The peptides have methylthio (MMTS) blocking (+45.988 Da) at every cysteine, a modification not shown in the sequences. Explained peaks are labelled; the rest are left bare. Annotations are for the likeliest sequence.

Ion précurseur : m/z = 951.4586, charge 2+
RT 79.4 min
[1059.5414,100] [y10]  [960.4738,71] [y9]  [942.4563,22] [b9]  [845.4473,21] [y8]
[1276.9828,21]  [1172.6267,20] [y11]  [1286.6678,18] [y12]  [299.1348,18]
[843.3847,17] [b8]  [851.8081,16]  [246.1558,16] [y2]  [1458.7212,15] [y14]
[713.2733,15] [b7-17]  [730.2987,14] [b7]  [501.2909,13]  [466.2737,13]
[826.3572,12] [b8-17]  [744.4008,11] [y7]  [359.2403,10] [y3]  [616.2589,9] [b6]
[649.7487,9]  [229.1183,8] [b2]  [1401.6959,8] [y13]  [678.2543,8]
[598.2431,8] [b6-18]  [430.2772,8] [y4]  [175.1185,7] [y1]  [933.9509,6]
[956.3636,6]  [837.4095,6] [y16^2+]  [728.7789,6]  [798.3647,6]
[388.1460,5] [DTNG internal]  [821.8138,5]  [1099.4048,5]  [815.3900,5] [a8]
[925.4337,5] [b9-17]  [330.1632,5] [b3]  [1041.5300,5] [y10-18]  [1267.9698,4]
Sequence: LDTNGDNIVDTNEAAIAR
Estimated probability: 0.90
Modified residues: none | Monoisotopic mass: 1900.9126 Da | Mass error: -5.3 ppm | Share of listed intensity explained: 76% | Cleavages seen: 14 of 17 | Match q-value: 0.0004 | Protein: EF hand (HPBE_LOCUS4538, A0A183FDZ8) | Position in protein: 65-82 | Species: Heligmosomoides polygyrus | Neutral mass: 1900.903 Da

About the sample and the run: Biological source: Heligmosomoides polygyrus bakeri. Conditions of this sample: material: excretory-secretory products; time: L4 stage (6 days post infection). Protein digestion was performed with trypsin. Spectra were acquired on LTQ Orbitrap Elite.